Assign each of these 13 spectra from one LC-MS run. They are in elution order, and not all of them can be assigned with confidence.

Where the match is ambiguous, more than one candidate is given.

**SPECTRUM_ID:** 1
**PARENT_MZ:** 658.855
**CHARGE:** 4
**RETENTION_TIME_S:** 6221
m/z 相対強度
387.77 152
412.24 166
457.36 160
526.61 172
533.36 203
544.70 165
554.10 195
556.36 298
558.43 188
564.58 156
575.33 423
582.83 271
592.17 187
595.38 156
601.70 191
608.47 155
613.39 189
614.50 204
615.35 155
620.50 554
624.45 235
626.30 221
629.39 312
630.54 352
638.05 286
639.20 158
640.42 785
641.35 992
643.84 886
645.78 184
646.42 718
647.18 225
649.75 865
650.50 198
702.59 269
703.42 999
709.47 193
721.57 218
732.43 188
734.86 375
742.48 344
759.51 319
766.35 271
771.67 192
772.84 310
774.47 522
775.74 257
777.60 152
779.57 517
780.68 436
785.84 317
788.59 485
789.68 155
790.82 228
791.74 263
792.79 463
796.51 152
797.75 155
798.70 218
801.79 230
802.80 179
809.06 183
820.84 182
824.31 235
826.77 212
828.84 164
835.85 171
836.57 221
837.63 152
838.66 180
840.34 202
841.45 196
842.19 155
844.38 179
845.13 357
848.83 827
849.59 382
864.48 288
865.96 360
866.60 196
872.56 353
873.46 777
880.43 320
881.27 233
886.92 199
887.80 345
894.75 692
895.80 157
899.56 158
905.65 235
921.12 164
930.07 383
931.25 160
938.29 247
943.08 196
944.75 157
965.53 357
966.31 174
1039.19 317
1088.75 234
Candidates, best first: {"IK[Label:13C(6)15N(2)]PGDTIVEPTSGNTGIGLAFVC[Carbamidomethyl]AAK[Label:13C(6)15N(2)]": "90%"}
Ion assignments:
| m/z | ion |
|---|---|
| 457.36 | y4 |
| 556.36 | y5 |
| 703.42 | y6 |
| 774.47 | y7 |
| 887.80 | y8 |
| 620.50 | b6 |
| 709.47 | b14(2+) |
| 845.13 | b17(2+) |
| 873.46 | b18(2+) |
| 930.07 | b19(2+) |
| 965.53 | b20(2+) |
| 1039.19 | b21(2+) |
| 1088.75 | b22(2+) |
| 944.75 | y9 or b9-NH3 |

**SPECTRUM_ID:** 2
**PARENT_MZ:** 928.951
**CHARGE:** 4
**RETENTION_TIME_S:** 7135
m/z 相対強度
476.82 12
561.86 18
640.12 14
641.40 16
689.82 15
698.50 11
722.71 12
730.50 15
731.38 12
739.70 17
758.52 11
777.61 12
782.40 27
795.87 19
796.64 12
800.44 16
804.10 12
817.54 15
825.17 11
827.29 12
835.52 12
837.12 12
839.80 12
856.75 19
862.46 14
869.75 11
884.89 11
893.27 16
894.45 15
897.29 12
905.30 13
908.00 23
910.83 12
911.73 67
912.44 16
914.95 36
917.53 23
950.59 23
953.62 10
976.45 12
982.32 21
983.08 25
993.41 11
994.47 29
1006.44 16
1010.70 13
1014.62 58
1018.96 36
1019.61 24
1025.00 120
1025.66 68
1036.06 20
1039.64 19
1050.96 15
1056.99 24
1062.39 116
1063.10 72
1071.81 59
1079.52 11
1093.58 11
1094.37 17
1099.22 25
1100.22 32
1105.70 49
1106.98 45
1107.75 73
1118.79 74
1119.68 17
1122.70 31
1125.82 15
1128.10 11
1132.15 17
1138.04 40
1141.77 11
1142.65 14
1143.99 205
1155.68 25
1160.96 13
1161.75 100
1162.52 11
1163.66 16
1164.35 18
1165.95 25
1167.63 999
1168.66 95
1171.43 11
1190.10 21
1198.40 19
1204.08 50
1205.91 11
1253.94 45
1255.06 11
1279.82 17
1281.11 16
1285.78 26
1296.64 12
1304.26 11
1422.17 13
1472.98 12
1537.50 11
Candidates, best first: {"NVADQIGATTHVGNVLSSDTFYNADPTFNDAWK[Label:13C(6)15N(2)]K[Label:13C(6)15N(2)]": "99%"}
Ion assignments:
| m/z | ion |
|---|---|
| 1025.66 | y8 |
| 1122.70 | y9 |
| 917.53 | y15(2+) |
| 1062.39 | y18(2+) |
| 1118.79 | y19(2+) |
| 1253.94 | y22(2+) |
| 914.95 | y24(3+) |
| 1025.00 | y28(3+) |
| 1143.99 | y31(3+) |
| 1167.63 | y32(3+) or y20(2+) |

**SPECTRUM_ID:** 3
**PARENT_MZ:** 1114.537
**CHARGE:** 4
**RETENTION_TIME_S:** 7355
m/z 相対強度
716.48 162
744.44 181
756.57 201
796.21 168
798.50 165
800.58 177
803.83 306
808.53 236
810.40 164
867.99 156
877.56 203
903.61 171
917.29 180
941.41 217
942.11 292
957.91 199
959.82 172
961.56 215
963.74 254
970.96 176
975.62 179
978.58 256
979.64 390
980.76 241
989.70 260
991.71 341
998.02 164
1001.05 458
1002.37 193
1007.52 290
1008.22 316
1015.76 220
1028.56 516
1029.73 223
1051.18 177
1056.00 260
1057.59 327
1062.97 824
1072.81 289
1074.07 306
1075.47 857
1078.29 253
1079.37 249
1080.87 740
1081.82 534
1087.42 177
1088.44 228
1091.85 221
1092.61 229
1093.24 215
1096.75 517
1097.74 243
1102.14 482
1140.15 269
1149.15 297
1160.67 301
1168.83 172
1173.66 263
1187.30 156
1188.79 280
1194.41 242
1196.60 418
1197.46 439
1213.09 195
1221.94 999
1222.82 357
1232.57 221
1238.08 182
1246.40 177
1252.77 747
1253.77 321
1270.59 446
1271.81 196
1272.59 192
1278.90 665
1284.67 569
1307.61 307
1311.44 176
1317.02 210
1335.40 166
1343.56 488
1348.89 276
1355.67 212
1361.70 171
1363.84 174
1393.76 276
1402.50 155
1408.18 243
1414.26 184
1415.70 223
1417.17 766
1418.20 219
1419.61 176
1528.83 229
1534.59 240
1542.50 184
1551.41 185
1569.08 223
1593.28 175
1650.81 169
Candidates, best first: {"ELK[Label:13C(6)15N(2)]EEHGYFEPQQFENPANPEVHELTTGPELLQQFEGK[Label:13C(6)15N(2)]": "99%"}
Ion assignments:
| m/z | ion |
|---|---|
| 744.44 | y6 |
| 1196.60 | y10 |
| 1080.87 | y19(2+) |
| 1221.94 | y22(2+) |
| 1278.90 | y23(2+) |
| 1343.56 | y24(2+) |
| 1417.17 | y25(2+) |
| 1270.59 | b10 |
| 1007.52 | b16(2+) |
| 1056.00 | b17(2+) |
| 1197.46 | b20(2+) |
| 1311.44 | b22(2+) |
| 1001.05 | b25(3+) |
| 1551.41 | b26(2+) |

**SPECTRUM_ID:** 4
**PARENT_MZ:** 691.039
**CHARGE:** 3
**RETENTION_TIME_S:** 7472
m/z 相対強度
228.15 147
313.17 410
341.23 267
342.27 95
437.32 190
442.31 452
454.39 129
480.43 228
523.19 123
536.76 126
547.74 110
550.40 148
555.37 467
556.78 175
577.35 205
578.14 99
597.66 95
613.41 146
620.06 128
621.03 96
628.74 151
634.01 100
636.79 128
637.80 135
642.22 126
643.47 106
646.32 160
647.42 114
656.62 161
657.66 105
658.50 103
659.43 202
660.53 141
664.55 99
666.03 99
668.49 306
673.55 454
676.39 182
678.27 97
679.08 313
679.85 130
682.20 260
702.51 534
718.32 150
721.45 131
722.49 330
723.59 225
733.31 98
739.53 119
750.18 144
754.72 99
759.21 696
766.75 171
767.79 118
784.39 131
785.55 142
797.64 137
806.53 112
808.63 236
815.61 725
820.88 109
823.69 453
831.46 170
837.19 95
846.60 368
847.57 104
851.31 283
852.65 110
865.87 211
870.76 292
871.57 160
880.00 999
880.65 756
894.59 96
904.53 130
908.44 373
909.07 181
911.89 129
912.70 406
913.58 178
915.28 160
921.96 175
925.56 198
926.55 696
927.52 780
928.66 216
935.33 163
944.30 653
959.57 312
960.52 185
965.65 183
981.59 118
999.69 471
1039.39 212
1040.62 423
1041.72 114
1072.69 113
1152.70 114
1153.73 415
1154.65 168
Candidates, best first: {"LNHPEALALISDELLEGAR[Label:13C(6)15N(4)]": "99%"}
Ion assignments:
| m/z | ion |
|---|---|
| 313.17 | y3 |
| 442.31 | y4 |
| 555.37 | y5 |
| 668.49 | y6 |
| 797.64 | y7 |
| 912.70 | y8 |
| 999.69 | y9 |
| 556.78 | y10(2+) |
| 613.41 | y11(2+) |
| 228.15 | b2 |
| 846.60 | b8 |
| 959.57 | b9 |
| 480.43 | b9(2+) |
| 1072.69 | b10 |
| 702.51 | b13(2+) |
| 759.21 | b14(2+) |
| 815.61 | b15(2+) |
| 880.00 | b16(2+) |
| 908.44 | b17(2+) |
| 944.30 | b18(2+) |
| 847.57 | b8 isotope |
| 913.58 | y8 isotope |
| 960.52 | b9 isotope |

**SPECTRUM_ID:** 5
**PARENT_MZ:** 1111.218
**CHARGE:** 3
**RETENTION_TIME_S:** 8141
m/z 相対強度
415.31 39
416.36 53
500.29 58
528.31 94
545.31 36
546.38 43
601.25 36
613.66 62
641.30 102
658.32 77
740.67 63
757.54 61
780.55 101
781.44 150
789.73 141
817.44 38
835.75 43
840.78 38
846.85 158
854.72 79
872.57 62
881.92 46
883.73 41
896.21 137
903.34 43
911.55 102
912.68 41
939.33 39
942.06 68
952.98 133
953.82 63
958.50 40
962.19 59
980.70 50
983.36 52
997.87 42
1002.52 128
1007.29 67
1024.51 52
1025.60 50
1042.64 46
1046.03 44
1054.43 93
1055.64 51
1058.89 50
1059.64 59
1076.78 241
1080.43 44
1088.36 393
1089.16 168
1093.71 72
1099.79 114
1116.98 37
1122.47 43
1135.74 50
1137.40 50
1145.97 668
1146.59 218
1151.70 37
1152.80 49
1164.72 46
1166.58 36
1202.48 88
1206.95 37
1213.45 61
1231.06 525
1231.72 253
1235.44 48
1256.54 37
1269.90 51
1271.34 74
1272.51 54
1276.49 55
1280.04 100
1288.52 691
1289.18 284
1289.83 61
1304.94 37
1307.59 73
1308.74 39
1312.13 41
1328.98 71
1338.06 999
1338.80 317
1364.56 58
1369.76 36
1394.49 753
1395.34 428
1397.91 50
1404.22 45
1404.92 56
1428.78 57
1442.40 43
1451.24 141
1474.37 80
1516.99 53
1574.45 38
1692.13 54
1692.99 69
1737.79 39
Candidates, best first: {"QGDMIIVDGLNGDVIVN[Deamidated]PTEDELIAYQDKR": "80%", "QGDMIIVDGLN[Deamidated]GDVIVNPTEDELIAYQDKR": "10%", "QGDMIIVDGLNGDVIVNPTEDELIAYQ[Deamidated]DKR": "10%"}
Same sequence; the site is what is uncertain.
Ion assignments (first sequence):
| m/z | ion |
|---|---|
| 546.38 | y4 |
| 780.55 | y6 |
| 1135.74 | y9 |
| 789.73 | y13(2+) |
| 846.85 | y14(2+) |
| 896.21 | y15(2+) |
| 952.98 | y16(2+) |
| 1002.52 | y17(2+) |
| 1088.36 | y19(2+) |
| 1145.97 | y20(2+) |
| 1202.48 | y21(2+) |
| 1231.06 | y22(2+) |
| 1288.52 | y23(2+) |
| 1338.06 | y24(2+) |
| 1394.49 | y25(2+) |
| 1451.24 | y26(2+) |
| 545.31 | b5 |
| 658.32 | b6 |
| 757.54 | b7 |
| 872.57 | b8 |
| 1042.64 | b10 |
| 1213.45 | b12 |
| 641.30 | b6-NH3 |
| 911.55 | b9-H2O |
| 1024.51 | b10-H2O |
| 528.31 | y4-H2O or b5-NH3 |
| 912.68 | b9-H2O isotope |

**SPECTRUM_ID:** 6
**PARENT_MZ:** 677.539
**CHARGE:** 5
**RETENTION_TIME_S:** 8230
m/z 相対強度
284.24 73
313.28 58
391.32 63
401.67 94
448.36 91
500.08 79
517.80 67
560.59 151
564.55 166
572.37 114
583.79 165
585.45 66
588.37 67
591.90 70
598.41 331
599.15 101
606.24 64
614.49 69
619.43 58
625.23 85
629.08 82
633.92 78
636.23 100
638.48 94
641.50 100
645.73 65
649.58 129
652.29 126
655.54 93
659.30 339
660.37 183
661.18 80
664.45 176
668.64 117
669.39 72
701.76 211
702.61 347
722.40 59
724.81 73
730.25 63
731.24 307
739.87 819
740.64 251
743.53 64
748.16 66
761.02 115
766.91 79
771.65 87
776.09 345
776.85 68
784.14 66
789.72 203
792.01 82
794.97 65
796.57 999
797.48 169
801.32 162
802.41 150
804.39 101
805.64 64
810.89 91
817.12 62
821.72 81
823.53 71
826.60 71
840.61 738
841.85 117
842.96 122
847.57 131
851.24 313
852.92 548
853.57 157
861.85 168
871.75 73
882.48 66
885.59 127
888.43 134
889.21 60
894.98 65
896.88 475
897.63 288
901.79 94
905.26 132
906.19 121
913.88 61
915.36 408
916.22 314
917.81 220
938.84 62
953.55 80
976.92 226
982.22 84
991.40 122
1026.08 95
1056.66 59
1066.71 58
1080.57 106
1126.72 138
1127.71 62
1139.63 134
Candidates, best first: {"SHHNVGGLPEDMEFELIEPINTLFK[Label:13C(6)15N(2)]DEVR[Label:13C(6)15N(4)]": "90%"}
Ion assignments:
| m/z | ion |
|---|---|
| 284.24 | y2 |
| 664.45 | y5 |
| 1139.63 | y9 |
| 739.87 | y12(2+) |
| 796.57 | y13(2+) |
| 852.92 | y14(2+) |
| 917.81 | y15(2+) |
| 401.67 | b8(2+) |
| 572.37 | b11(2+) |
| 702.61 | b13(2+) |
| 776.09 | b14(2+) |
| 840.61 | b15(2+) |
| 896.88 | b16(2+) |
| 598.41 | b16(3+) |
| 953.55 | b17(2+) |
| 1066.71 | b19(2+) |
| 882.48 | b9-NH3 |
| 991.40 | y16(2+) or b26(3+) |

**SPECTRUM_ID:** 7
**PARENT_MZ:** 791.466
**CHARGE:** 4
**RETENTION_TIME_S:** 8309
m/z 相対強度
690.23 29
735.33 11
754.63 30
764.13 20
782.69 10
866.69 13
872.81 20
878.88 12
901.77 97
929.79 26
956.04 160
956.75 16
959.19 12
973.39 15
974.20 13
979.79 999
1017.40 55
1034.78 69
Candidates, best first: {"LLAYSQLLGK[Label:13C(6)15N(2)]PITTELTAEALK[Label:13C(6)15N(2)]DIIQAPK[Label:13C(6)15N(2)]": "90%"}
Ion assignments:
| m/z | ion |
|---|---|
| 929.79 | y17(2+) |
| 1034.78 | y19(2+) |
| 690.23 | y19(3+) |
| 901.77 | y25(3+) |
| 956.04 | y26(3+) |
| 979.79 | y27(3+) |

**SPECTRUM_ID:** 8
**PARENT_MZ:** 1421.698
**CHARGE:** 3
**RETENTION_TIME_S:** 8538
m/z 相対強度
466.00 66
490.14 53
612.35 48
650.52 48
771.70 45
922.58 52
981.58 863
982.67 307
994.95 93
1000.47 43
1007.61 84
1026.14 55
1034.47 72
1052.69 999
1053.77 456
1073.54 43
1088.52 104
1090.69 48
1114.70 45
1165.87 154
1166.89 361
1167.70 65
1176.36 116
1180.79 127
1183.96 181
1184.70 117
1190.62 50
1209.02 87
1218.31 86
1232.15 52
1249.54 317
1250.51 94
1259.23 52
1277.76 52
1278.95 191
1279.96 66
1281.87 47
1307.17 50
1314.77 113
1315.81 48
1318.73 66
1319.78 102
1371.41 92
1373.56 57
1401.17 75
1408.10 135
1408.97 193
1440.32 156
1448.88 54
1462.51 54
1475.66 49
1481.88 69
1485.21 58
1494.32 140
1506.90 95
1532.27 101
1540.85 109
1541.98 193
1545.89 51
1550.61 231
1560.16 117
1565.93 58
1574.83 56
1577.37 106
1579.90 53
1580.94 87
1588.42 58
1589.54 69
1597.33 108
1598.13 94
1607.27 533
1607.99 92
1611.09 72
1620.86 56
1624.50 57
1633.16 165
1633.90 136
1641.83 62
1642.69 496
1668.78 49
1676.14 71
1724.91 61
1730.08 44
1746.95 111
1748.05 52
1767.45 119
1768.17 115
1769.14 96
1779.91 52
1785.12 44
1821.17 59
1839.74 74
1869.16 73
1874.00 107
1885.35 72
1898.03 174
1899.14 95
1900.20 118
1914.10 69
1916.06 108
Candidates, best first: {"TTDVTGVVHLPEGTEMVMPGDNVEM[Oxidation]TVELIAPIAIEDGTR[Label:13C(6)15N(4)]": "85%"}
Ion assignments:
| m/z | ion |
|---|---|
| 771.70 | y7 |
| 981.58 | y9 |
| 1052.69 | y10 |
| 1165.87 | y11 |
| 1278.95 | y12 |
| 1506.90 | y14 |
| 1607.99 | y15 |
| 1183.96 | y22(2+) |
| 1620.86 | y30(2+) |
| 1898.03 | b18 |
| 1190.62 | b23(2+) |
| 1746.95 | b33(2+) |
| 1319.78 | b25-H2O(2+) |
| 1540.85 | b29-H2O(2+) |
| 1597.33 | b30-H2O(2+) |
| 1633.16 | b31-H2O(2+) |
| 1249.54 | y23(2+) or y35(3+) |
| 1408.10 | y13 or b14 |
| 982.67 | y9 isotope |
| 1053.77 | y10 isotope |
| 1279.96 | y12 isotope |
| 1899.14 | b18 isotope |

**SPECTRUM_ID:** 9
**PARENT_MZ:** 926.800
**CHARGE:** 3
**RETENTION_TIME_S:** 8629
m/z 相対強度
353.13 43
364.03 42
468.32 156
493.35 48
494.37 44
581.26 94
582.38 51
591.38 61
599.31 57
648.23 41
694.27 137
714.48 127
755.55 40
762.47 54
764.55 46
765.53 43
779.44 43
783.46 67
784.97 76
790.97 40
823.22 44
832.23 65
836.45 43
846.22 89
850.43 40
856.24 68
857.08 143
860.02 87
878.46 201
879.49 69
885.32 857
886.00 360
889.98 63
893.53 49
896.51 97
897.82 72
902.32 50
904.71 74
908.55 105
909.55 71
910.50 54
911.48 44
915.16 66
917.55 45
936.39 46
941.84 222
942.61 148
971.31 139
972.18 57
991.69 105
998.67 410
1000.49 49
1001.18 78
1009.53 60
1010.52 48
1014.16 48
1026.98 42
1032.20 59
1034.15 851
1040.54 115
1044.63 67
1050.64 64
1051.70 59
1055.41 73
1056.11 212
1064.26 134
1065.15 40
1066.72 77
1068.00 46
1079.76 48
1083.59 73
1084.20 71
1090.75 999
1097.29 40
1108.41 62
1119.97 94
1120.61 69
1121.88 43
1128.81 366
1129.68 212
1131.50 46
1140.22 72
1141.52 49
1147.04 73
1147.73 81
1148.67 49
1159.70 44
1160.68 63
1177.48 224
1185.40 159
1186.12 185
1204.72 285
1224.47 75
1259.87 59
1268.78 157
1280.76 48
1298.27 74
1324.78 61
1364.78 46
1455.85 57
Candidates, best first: {"ELQDIIAILGMDELSDEDK[Label:13C(6)15N(2)]QTVER[Label:13C(6)15N(4)]": "99%"}
Ion assignments:
| m/z | ion |
|---|---|
| 893.53 | y7 |
| 857.08 | y14(2+) |
| 885.32 | y15(2+) |
| 941.84 | y16(2+) |
| 998.67 | y17(2+) |
| 1034.15 | y18(2+) |
| 1090.75 | y19(2+) |
| 1147.04 | y20(2+) |
| 1204.72 | y21(2+) |
| 1268.78 | y22(2+) |
| 846.22 | y22(3+) |
| 599.31 | b5 |
| 783.46 | b7 |
| 896.51 | b8 |
| 1009.53 | b9 |
| 1066.72 | b10 |
| 468.32 | b4-H2O |
| 581.26 | b5-H2O |
| 694.27 | b6-H2O |
| 878.46 | b8-H2O |
| 1010.52 | b9 isotope |

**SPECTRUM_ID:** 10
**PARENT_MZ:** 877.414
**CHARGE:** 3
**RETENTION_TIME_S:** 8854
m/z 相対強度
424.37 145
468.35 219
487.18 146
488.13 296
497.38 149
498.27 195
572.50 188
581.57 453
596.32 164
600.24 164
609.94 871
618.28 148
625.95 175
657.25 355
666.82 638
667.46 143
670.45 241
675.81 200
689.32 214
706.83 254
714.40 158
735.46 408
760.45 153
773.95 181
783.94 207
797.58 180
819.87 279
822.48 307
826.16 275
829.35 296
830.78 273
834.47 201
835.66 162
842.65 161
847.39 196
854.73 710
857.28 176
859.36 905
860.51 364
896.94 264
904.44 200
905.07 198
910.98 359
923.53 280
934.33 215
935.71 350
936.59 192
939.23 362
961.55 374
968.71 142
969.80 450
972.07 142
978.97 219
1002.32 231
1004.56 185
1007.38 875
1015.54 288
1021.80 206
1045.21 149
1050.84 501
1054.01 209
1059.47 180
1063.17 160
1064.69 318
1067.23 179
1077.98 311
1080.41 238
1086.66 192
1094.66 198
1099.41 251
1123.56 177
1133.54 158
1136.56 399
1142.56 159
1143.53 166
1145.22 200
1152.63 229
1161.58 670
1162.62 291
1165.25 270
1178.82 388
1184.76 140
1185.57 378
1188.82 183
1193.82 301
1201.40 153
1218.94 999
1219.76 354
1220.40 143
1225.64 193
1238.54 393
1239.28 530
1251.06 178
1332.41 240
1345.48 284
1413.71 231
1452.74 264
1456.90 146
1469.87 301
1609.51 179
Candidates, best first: {"EMEDLGFTDFNLGPEPEFFLFK[Label:13C(6)15N(2)]": "99%"}
Ion assignments:
| m/z | ion |
|---|---|
| 935.71 | y7 |
| 1064.69 | y8 |
| 1161.58 | y9 |
| 581.57 | y9(2+) |
| 1218.94 | y10 |
| 609.94 | y10(2+) |
| 666.82 | y11(2+) |
| 854.73 | y14(2+) |
| 905.07 | y15(2+) |
| 978.97 | y16(2+) |
| 1007.38 | y17(2+) |
| 1251.06 | y21(2+) |
| 618.28 | b5 |
| 822.48 | b7 |
| 923.53 | b8 |
| 706.83 | b12(2+) |
| 1469.87 | b13 |
| 735.46 | b13(2+) |
| 783.94 | b14(2+) |
| 961.55 | b17(2+) |
| 1165.25 | b20(2+) |
| 1238.54 | b21(2+) |
| 487.18 | b4-H2O |
| 1185.57 | b10 or y20(2+) |
| 936.59 | y7 isotope |
| 1162.62 | y9 isotope |
| 1219.76 | y10 isotope |

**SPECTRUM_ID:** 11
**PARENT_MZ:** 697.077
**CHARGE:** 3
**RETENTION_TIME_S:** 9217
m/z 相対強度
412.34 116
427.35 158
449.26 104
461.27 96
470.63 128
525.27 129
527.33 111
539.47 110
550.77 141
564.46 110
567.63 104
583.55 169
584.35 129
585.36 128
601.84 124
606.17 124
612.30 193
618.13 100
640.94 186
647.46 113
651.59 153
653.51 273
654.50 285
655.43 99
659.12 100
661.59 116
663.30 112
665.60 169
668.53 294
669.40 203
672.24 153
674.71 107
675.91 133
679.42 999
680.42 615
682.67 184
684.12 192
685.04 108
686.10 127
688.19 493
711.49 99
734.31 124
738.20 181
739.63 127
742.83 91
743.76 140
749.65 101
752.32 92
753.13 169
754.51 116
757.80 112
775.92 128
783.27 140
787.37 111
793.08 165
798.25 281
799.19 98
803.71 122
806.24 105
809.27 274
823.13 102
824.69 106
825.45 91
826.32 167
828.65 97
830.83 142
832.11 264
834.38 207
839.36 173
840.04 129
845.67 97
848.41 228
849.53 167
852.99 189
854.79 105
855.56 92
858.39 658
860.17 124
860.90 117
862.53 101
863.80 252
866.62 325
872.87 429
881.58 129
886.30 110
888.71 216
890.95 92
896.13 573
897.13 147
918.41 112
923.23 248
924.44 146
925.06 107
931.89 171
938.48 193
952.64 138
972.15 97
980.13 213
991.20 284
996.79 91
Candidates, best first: {"DVVLLDVTPLSLGIEILGGR[Label:13C(6)15N(4)]": "85%"}
Ion assignments:
| m/z | ion |
|---|---|
| 412.34 | y4 |
| 525.27 | y5 |
| 654.50 | y6 |
| 668.53 | y13(2+) |
| 832.11 | y16(2+) |
| 888.71 | y17(2+) |
| 427.35 | b4 |
| 754.51 | b7 |
| 896.13 | b17(2+) |

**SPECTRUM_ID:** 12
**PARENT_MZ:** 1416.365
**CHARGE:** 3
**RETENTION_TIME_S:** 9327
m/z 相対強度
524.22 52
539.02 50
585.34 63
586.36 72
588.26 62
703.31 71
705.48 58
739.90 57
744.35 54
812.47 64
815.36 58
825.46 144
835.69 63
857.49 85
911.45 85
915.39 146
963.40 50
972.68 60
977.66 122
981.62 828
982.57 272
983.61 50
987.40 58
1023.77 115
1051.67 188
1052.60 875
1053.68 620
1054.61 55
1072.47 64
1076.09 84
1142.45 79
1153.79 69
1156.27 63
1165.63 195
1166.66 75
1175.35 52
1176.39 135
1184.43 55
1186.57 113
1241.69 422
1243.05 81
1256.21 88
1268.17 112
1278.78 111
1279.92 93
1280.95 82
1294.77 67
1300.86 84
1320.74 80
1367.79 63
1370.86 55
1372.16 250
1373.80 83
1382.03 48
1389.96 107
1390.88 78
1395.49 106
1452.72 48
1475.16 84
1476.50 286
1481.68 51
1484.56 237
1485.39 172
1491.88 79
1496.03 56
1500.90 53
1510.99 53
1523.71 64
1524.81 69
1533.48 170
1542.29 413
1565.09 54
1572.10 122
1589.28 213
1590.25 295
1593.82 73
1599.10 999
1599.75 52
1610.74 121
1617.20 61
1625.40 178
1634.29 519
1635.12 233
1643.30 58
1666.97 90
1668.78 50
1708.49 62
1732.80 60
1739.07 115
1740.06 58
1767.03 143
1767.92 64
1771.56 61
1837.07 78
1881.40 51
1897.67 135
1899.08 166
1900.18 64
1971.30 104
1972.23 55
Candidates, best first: {"TTDVTGVVHLPEGTEMVMPGDNVEMTVELIAPIAIEDGTR[Label:13C(6)15N(4)]": "90%"}
Ion assignments:
| m/z | ion |
|---|---|
| 981.62 | y9 |
| 1052.60 | y10 |
| 1165.63 | y11 |
| 1278.78 | y12 |
| 1837.07 | y34(2+) |
| 1023.77 | b10 |
| 1767.03 | b17 |
| 1320.74 | b25(2+) |
| 1476.50 | b28-H2O(2+) |
| 1589.28 | b30-H2O(2+) |
| 1739.07 | y16 or b33(2+) |
| 982.57 | y9 isotope |
| 1053.68 | y10 isotope |
| 1166.66 | y11 isotope |
| 1279.92 | y12 isotope |
| 1767.92 | b17 isotope |

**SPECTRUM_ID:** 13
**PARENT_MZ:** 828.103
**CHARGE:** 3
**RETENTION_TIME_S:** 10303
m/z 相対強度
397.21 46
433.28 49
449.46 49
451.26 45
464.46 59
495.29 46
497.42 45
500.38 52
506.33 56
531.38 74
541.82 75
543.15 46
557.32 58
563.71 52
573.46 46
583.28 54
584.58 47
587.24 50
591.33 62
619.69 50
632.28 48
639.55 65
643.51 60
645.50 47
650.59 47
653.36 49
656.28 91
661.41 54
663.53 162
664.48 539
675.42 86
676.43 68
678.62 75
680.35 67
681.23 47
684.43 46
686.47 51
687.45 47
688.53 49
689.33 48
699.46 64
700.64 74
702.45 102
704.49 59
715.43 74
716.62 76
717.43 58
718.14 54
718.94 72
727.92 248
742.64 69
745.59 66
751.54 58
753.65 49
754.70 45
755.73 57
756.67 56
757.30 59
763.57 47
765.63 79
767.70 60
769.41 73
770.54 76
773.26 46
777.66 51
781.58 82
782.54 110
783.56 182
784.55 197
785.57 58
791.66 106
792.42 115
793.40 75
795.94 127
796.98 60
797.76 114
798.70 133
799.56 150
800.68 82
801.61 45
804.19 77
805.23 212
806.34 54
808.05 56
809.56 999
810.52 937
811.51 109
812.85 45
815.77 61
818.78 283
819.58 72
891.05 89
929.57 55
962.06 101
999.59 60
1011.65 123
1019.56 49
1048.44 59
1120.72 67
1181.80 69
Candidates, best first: {"QGVQGISDLIAVSGEVNLDFADVK[Label:13C(6)15N(2)]": "90%"}
Ion assignments:
| m/z | ion |
|---|---|
| 587.24 | y5 |
| 702.45 | y6 |
| 929.57 | y8 |
| 583.28 | b6 |
| 1011.65 | b10 |
| 1181.80 | b12 |
| 663.53 | b14(2+) |
| 891.05 | b18(2+) |

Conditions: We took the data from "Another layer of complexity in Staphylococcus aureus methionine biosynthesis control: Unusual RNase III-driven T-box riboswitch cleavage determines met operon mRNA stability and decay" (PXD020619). The sample under study is from Staphylococcus aureus subsp. aureus str. Newman. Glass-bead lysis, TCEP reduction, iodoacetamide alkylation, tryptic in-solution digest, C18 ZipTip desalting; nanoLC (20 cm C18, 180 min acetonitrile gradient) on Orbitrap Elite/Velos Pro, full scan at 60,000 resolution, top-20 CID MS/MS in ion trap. Proteins were proteolysed with trypsin. For these spectra the fragmentation method was CID. MS2 resolution: low (0.5 m/z tolerance).